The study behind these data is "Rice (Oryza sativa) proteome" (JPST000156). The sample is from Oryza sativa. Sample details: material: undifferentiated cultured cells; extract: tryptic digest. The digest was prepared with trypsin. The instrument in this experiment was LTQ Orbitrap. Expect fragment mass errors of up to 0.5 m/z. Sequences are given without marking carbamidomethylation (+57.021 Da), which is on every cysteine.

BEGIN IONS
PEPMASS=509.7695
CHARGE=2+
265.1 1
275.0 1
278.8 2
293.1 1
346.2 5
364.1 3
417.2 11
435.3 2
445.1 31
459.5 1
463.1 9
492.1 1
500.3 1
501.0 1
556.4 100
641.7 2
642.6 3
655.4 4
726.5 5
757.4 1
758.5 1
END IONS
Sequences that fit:
* EYAVPLGGGR (0.99)
Mods: none; Theoretical neutral mass: 1017.5243 Da; Precursor error: +0.1 ppm; Backbone bonds with an ion: 3 of 9; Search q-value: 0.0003
Annotation: 556.4 y6; 278.8 y6++; 726.5 y8; 364.1 b3; 463.1 b4; 445.1 b4-H2O or y9++